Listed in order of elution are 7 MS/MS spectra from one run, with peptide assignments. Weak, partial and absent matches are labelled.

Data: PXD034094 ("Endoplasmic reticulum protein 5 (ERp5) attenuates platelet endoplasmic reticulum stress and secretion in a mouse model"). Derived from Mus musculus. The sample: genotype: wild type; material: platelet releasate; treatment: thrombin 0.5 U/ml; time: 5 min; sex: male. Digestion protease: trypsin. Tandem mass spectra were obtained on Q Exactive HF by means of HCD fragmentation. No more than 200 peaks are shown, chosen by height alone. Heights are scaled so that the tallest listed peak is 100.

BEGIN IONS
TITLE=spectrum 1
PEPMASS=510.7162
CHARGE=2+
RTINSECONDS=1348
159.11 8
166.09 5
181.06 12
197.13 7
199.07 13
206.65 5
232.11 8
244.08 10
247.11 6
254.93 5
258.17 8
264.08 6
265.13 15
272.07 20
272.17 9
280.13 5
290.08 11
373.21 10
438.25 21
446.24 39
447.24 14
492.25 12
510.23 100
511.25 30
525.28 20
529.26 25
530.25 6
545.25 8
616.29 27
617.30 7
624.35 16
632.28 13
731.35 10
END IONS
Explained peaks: none made
Peptide candidates: no peptide assigned
Observed mass: 1019.418 Da

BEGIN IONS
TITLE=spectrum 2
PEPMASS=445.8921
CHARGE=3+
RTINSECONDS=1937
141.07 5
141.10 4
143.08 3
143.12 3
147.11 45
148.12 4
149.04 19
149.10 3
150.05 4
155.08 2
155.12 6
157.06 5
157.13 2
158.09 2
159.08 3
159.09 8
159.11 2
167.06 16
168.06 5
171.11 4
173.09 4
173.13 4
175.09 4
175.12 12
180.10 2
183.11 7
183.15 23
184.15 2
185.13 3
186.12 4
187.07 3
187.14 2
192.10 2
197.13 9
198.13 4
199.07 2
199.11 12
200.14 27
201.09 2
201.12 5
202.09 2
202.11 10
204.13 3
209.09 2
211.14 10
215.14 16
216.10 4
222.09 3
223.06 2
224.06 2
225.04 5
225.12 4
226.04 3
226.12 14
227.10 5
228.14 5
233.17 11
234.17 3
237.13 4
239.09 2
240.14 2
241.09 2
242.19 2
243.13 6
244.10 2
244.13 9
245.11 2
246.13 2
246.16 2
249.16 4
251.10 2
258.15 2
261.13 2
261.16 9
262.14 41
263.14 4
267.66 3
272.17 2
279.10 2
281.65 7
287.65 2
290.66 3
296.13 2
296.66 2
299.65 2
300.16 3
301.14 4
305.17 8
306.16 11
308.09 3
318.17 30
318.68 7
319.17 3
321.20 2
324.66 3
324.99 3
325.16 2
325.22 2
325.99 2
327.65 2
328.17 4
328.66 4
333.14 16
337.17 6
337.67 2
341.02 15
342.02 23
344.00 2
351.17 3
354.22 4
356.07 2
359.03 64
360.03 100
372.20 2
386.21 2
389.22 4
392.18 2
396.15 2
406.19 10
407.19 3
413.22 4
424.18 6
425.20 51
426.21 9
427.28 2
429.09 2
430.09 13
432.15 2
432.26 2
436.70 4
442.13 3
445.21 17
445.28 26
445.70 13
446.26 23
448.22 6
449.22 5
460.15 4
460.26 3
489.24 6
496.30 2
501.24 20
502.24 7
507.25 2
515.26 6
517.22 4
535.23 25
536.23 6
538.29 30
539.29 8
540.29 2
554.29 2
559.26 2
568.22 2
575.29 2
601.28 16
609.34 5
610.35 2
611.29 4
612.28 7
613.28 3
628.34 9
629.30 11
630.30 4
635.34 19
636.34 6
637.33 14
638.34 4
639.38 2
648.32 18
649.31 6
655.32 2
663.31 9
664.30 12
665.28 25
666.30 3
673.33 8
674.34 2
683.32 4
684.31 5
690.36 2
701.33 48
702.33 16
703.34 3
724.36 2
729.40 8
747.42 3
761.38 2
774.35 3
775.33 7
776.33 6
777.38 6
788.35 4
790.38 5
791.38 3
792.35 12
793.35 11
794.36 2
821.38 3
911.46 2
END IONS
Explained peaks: y3 at 425.20, b7 at 701.33, y1 at 147.11, y2 at 262.14, y5++ at 318.17, y4 at 538.29, y5 at 635.34, b7 isotope at 702.33, b7-CH4SO at 637.33, y2-H2O at 244.13, y3 isotope at 426.21, a7 at 673.33, y4 isotope at 539.29, y5++ isotope at 318.68, int. PIYD at 489.24, y5 isotope at 636.34, b7-H2O at 683.32, b3 at 389.22, y2 isotope at 263.14, b7-CH4SO isotope at 638.34, y1 isotope at 148.12, y3-H2O at 407.19, b7++ at 351.17, b4 at 460.26, b7 2nd isotope at 703.34, y2-NH3 at 245.11, b3-CH4SO at 325.22, b3-NH3 at 372.20, b9 at 911.46, y7-H2O at 761.38, int. IYD at 392.18, a7 isotope at 674.34, y4 2nd isotope at 540.29, b2 at 242.19
Peptide candidates:
1. KIM[+15.9949]AD[-18.0106]SGPIYDK: tentative
2. KIM[+15.9949]ADS[-18.0106]GPIYDK: doubtful
Too few site-determining ions to place the modification firmly.
Species: Mus musculus | Observed mass: 1334.654 Da

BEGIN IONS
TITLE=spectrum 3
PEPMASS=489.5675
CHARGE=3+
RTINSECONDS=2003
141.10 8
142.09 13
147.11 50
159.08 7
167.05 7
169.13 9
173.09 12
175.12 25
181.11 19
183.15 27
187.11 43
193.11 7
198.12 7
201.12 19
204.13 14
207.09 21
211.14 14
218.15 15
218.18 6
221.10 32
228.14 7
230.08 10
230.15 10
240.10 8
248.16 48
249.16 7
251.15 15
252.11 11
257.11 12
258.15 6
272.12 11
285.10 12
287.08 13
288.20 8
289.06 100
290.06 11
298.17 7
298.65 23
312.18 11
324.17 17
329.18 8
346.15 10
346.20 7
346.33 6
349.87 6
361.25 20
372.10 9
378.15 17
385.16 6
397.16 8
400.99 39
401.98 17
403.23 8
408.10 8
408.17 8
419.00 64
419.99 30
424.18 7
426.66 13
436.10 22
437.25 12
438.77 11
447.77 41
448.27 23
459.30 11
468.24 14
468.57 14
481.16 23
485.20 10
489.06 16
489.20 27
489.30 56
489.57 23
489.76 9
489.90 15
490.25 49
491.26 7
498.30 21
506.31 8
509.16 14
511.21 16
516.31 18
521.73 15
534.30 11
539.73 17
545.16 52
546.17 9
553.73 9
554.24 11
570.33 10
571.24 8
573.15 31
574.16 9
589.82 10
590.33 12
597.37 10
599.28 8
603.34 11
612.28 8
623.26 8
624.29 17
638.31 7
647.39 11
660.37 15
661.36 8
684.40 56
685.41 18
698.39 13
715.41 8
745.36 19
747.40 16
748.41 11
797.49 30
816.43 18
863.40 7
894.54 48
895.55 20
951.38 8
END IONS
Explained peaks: b2 at 289.06, y6 at 684.40, a4 at 545.16, y1 at 147.11, y2 at 248.16, y8 at 894.54, y8++ at 447.77, b4 at 573.15, y7 at 797.49, parent+++ at 489.57, y8++ isotope at 448.27, b3 at 436.10, y4 at 498.30, y3 at 361.25, y8 isotope at 895.55, y9++ at 516.31, y6 isotope at 685.41, int. SVH at 324.17, parent+++ isotope at 489.90, parent-CH4SO+++ at 468.24, b4-CH4SO at 509.16, b7-H2O++ at 426.66, b4++ at 287.08, y10++ isotope at 590.33, int. LSVH at 437.25, b2 isotope at 290.06, b9++ isotope at 554.24, int. PLSVH at 534.30, y8-H2O++ at 438.77, b8++ at 485.20, y10++ at 589.82, y5 at 597.37, y2-H2O at 230.15, b9++ at 553.73, a4 isotope at 546.17, b4 isotope at 574.16, b3-CH4SO at 372.10, b8-H2O at 951.38, a3 at 408.10, int. PLS at 298.17
Peptide candidates:
1. HC[+47.9847]M[+15.9949]HPLSVHLTK: fairly confident
Elemental formula: C61H99N19O19S2 | Species: Mus musculus | Observed mass: 1465.681 Da

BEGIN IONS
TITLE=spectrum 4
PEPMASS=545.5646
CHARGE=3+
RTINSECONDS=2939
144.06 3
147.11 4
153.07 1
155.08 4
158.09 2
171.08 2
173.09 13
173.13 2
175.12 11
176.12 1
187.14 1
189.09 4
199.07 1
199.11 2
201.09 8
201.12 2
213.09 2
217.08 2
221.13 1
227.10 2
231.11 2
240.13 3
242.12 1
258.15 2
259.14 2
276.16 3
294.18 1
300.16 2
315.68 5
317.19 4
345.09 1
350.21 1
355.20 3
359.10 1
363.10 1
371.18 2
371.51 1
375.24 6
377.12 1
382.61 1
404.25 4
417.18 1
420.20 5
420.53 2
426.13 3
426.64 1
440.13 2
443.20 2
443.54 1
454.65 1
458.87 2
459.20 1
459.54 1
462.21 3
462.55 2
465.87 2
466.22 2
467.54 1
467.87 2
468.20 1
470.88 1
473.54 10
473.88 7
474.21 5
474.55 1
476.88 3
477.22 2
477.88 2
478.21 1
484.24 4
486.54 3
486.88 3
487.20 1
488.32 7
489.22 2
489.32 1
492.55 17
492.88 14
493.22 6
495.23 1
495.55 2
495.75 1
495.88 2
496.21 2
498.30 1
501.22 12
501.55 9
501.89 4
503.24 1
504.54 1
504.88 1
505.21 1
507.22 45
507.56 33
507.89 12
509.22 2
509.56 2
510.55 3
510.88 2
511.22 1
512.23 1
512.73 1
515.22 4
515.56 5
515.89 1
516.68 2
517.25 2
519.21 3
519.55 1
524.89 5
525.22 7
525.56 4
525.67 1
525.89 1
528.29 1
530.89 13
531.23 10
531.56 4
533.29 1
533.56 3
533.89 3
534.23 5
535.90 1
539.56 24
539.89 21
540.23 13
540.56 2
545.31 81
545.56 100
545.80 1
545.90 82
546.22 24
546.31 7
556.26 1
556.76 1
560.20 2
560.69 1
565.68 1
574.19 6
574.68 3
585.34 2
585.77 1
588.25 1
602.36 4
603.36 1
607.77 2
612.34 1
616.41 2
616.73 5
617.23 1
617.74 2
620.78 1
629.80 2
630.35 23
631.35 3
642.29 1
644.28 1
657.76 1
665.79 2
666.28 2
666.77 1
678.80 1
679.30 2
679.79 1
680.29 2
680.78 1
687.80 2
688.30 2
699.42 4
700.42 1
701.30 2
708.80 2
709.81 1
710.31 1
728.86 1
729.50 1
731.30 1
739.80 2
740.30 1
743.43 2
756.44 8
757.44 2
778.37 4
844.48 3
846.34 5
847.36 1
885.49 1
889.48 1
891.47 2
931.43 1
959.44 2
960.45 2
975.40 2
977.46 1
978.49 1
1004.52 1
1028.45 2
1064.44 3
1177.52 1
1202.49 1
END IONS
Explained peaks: parent+++ at 545.56, parent+++ isotope at 545.90, y13+++ at 507.22, y13+++ isotope at 507.56, parent-H2O+++ at 539.56, parent-H2O+++ isotope at 539.89, parent-H2O+++ 2nd isotope at 540.23, y13+++ 2nd isotope at 507.89, y1 at 175.12, y12+++ at 473.54, y7 at 756.44, y12+++ isotope at 473.88, y4 at 488.32, y3 at 375.24, y11+++ at 420.20, y12+++ 2nd isotope at 474.21, y5 at 602.36, y6 at 699.42, a2 at 189.09, y8++ at 462.21, y7 isotope at 757.44, y1-NH3 at 158.09, y11+++ isotope at 420.53, parent-H2O+++ 3rd isotope at 540.56, y2-NH3 at 259.14, y5-NH3 at 585.34, b2 at 217.08, y11++ at 629.80, b3-H2O at 359.10, b2-H2O at 199.07, y11-H2O++ at 620.78, b3 at 377.12, y6++ at 350.21, y10++ isotope at 556.76, y10++ at 556.26, y6 isotope at 700.42, y1 isotope at 176.12
Peptide candidates:
1. DTC[+57.0215]FSTEGPNLVTR and a calcium ion in place of two protons (+37.947 Da), position not fixed by the fragments: fairly confident
Species: Mus musculus | Observed mass: 1633.672 Da

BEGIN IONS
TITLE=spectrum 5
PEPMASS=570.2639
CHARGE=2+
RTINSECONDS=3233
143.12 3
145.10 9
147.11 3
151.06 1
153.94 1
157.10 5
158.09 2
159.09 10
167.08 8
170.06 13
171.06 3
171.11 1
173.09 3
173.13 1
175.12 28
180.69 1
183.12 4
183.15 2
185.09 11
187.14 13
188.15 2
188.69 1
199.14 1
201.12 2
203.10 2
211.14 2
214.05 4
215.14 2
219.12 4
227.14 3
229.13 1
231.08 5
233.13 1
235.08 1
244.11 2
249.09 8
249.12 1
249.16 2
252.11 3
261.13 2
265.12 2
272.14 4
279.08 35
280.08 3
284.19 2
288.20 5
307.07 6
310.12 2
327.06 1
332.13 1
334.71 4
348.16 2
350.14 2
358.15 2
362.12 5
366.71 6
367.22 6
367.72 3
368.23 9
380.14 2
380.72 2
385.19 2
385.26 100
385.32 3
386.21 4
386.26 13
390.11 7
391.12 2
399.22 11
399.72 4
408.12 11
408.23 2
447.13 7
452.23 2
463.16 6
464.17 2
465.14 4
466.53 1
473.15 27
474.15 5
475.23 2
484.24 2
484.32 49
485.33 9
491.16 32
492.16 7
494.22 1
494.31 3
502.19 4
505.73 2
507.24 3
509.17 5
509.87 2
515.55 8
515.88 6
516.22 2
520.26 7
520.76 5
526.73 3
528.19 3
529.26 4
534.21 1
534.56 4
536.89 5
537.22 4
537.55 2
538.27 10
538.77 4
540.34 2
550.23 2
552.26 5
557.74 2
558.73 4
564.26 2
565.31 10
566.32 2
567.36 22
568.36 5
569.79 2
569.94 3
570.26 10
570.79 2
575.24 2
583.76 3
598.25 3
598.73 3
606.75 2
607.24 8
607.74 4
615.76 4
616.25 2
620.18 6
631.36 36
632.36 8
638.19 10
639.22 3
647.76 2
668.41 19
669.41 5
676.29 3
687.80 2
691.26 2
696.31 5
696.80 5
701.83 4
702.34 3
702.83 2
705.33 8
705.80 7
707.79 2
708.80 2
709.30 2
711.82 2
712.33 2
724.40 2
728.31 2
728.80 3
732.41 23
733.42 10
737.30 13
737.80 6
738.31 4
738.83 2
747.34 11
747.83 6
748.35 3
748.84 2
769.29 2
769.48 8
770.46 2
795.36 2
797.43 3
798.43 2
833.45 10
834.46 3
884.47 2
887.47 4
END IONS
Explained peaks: y3 at 385.26, y4 at 484.32, y5 at 631.36, a2 at 279.08, b4-H2O at 491.16, y1 at 175.12, y6 at 732.41, y5-CH4SO at 567.36, y6-CH4SO at 668.41, y3 isotope at 386.26, int. TT-H2O at 185.09, b3 at 408.12, parent-CH4SO++ at 538.27, y6 isotope at 733.42, y7 at 833.45, b5-H2O at 638.19, y4 isotope at 485.33, y3-NH3 at 368.23, y5 isotope at 632.36, int. TM[+15.9949] at 249.09, b4-H2O isotope at 492.16, b3-H2O at 390.11, y6++ at 366.71, b2 at 307.07, int. TM[+15.9949]-H2O at 231.08, y5-CH4SO isotope at 568.36, y6-CH4SO isotope at 669.41, b4 at 509.17, y2 at 288.20, parent-CH4SO++ isotope at 538.77, y6-CH4SO++ at 334.71, y7 isotope at 834.46, a2 isotope at 280.08, y7-H2O++ at 408.23, int. PL at 211.14, int. TT at 203.10, int. TM[+15.9949]V at 348.16, int. PL-CO at 183.15, int. YT at 265.12, int. TTM[+15.9949] at 350.14, y1-NH3 at 158.09, int. TTM[+15.9949]-H2O at 332.13
Peptide candidates:
1. C[+39.9949]YTTM[+15.9949]VPLR: leaning
Observed mass: 1138.513 Da

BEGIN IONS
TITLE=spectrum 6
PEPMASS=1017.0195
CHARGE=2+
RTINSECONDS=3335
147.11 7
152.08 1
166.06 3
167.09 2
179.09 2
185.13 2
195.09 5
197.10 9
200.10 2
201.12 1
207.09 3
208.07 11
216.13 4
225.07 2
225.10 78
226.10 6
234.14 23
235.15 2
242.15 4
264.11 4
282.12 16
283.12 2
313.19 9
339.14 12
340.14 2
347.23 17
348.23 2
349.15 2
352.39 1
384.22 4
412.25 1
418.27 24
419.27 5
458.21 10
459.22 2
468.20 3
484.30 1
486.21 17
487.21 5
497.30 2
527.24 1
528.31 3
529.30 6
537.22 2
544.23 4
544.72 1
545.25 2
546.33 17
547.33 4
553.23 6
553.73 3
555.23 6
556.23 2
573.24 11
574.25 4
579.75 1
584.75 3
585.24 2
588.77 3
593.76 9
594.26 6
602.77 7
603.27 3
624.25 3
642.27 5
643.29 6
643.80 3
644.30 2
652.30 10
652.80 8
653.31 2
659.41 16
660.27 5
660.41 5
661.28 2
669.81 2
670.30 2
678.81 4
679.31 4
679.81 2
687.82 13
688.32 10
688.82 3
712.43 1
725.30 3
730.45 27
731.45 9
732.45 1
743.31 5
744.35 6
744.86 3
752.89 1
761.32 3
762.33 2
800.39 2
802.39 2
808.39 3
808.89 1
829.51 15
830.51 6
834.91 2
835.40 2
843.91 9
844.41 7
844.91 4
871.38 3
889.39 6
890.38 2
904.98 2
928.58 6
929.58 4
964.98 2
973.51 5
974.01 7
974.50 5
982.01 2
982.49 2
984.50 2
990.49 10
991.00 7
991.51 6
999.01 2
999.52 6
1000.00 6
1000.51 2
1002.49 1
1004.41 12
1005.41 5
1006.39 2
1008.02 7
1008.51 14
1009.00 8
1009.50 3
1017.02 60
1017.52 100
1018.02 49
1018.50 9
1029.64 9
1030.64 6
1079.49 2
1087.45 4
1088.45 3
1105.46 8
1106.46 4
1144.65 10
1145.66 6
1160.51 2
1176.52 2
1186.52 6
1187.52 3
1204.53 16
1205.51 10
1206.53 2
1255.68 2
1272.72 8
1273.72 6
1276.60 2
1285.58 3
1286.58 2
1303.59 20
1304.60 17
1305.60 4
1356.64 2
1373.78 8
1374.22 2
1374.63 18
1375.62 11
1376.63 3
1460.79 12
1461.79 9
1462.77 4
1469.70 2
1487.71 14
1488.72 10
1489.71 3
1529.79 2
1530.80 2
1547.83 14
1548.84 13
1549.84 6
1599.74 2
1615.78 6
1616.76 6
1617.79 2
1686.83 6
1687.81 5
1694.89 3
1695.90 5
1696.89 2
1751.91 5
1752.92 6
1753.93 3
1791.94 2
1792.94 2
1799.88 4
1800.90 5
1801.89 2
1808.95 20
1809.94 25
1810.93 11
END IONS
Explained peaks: parent++ isotope at 1017.52, b2 at 225.10, parent++ at 1017.02, parent++ 2nd isotope at 1018.02, y7 at 730.45, y18 isotope at 1809.94, y4 at 418.27, y2 at 234.14, b13 at 1303.59, y18 at 1808.95, b14 at 1374.63, y5 at 546.33, b5 at 486.21, b13 isotope at 1304.60, y3 at 347.23, b12 at 1204.53, y6 at 659.41, b3 at 282.12, y8 at 829.51, y15 at 1547.83, parent-NH3++ at 1008.51, b15 at 1487.71, b14++ at 687.82, y15 isotope at 1548.84, b10 at 1004.41, b4 at 339.14, y14 at 1460.79, b6 at 573.24, y18 2nd isotope at 1810.93, b14++ isotope at 688.32, b13++ at 652.30, b15 isotope at 1488.72, y11 at 1144.65, a5 at 458.21, b12-H2O++ at 593.76, int. ALQ at 313.19, y10 at 1029.64, y7 isotope at 731.45, y14 isotope at 1461.79, b17++ at 843.91, a2 at 197.10, b11 at 1105.46, y13 at 1373.78, y12 at 1272.72, y19++ isotope at 974.01, b12++ at 602.77, y1 at 147.11, parent-H2O++ at 1008.02, b17++ isotope at 844.41, y9 at 928.58, b17 at 1686.83, y10 isotope at 1030.64, y12 isotope at 1273.72, b2 isotope at 226.10, y11 isotope at 1145.66, y17 isotope at 1752.92, b12-H2O++ isotope at 594.26, b12-H2O at 1186.52, y5-NH3 at 529.30, b9 at 889.39, b13-H2O++ at 643.29, b16 at 1615.78, b11++ at 553.23, b6-H2O at 555.23, y8 isotope at 830.51, b15++ at 744.35, y15 2nd isotope at 1549.84, y6 isotope at 660.41, y19++ at 973.51, b8-H2O at 743.31, b7-H2O at 642.27, y4 isotope at 419.27, y19++ 2nd isotope at 974.50, b7 at 660.27, b10 isotope at 1005.41, y16 isotope at 1695.90, b5 isotope at 487.21, y17 at 1751.91, int. HG at 195.09, y2-H2O at 216.13, b18 at 1799.88, y5 isotope at 547.33, b11-H2O++ at 544.23, int. ALQA at 384.22, b11 isotope at 1106.46, b14-H2O++ at 678.81, int. LQ at 242.15, b11-H2O at 1087.45, b3-H2O at 264.11, b13 2nd isotope at 1305.60, b14-H2O++ isotope at 679.31, b6 isotope at 574.25, y9 isotope at 929.58, b17++ 2nd isotope at 844.91, b15++ isotope at 744.86, b12++ isotope at 603.27, b15 2nd isotope at 1489.71, b11++ isotope at 553.73, b13-H2O at 1285.58, y5-H2O at 528.31, b5-H2O at 468.20, b8 at 761.32, y17 2nd isotope at 1753.93, b9-H2O at 871.38, y16 at 1694.89, b11-H2O isotope at 1088.45, b2-H2O at 207.09, b14++ 2nd isotope at 688.82, b13-NH3++ at 643.80, b16++ at 808.39, b13-H2O isotope at 1286.58, y18++ at 904.98, int. QA at 200.10, a5 isotope at 459.22, b14-H2O at 1356.64, b7 isotope at 661.28, int. AL at 185.13, y3 isotope at 348.23, b13-NH3++ isotope at 644.30, b17-NH3++ at 835.40, b17-H2O++ at 834.91, b9 isotope at 890.38, y12-NH3 at 1255.68, a6 at 545.25, b14-H2O++ 2nd isotope at 679.81, y18-NH3 at 1791.94, y18-NH3 isotope at 1792.94, y19-NH3++ at 964.98, int. HG-CO at 167.09, y2 isotope at 235.15, b3 isotope at 283.12, int. GGFS at 349.15, b4 isotope at 340.14, b8 isotope at 762.33, b6-H2O isotope at 556.23, b15-H2O at 1469.70, y16 2nd isotope at 1696.89, y7 2nd isotope at 732.45, int. TV at 201.12, b16++ isotope at 808.89, b11-NH3++ at 544.72, int. VALQ at 412.25, y7-H2O at 712.43
Peptide candidates:
1. SHGGFSSTQDTVVALQALSK: confident
Elemental formula: C87H141N25O31 | Species: Mus musculus | Observed mass: 2032.024 Da

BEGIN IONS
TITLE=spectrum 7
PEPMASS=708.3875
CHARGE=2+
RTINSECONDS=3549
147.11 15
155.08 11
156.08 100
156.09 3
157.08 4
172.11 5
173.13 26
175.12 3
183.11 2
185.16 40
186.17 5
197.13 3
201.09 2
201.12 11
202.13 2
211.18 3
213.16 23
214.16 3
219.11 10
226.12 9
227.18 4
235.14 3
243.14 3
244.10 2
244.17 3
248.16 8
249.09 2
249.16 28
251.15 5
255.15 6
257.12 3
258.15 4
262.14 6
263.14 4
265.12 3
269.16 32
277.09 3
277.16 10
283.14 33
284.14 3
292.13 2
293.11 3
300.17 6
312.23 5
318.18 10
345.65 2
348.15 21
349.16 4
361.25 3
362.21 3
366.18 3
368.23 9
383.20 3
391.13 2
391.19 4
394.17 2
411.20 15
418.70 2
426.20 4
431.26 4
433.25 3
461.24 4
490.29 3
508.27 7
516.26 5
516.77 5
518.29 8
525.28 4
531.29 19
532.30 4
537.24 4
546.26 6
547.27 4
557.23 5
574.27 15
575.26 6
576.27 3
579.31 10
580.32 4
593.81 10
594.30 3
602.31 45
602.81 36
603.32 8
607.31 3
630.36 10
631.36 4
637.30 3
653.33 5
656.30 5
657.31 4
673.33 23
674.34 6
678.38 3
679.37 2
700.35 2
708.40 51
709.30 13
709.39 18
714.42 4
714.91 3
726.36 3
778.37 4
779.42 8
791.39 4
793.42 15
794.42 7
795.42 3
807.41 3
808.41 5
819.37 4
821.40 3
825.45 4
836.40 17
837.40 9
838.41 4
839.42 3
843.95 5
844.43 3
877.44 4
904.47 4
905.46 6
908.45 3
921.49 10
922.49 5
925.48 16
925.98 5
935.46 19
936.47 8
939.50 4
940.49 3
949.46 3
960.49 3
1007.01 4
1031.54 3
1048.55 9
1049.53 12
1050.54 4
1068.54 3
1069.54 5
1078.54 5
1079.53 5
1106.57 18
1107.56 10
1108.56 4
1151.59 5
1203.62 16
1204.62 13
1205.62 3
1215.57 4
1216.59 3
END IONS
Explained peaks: y1 at 156.08, y10++ at 602.31, a2 at 185.16, y10++ isotope at 602.81, int. PGQ at 283.14, y2 at 269.16, int. PGQQYV at 673.33, b2 at 213.16, y4 at 531.29, y9 at 1106.57, y10 at 1203.62, int. PGQQY at 574.27, y6 at 793.42, int. PGQQ at 411.20, y10 isotope at 1204.62, y8 at 1049.53, int. PG at 155.08, y10-NH3++ at 593.81, y5 at 630.36, y9 isotope at 1107.56, y7 at 921.49, y3 at 368.23, b9 at 1048.55, y10++ 2nd isotope at 603.32, y6 isotope at 794.42, int. PGQQYV isotope at 674.34, int. PGQQY isotope at 575.26, a2 isotope at 186.17, y2-H2O at 251.15, y7 isotope at 922.49, y5 isotope at 631.36, y8 isotope at 1050.54, y7-NH3 at 904.47, y8++ at 525.28, int. YVY at 426.20, y7++ at 461.24, int. QYV at 391.19, y1 isotope at 157.08, int. YV at 263.14, y10 2nd isotope at 1205.62, int. QQ at 257.12, int. YV-CO at 235.14, int. PGQ isotope at 284.14, b2 isotope at 214.16, int. QY at 292.13
Peptide candidates:
1. VLPGQQYVYVLH: confident
Elemental formula: C68H102N16O17 | Species: Mus musculus | Observed mass: 1414.760 Da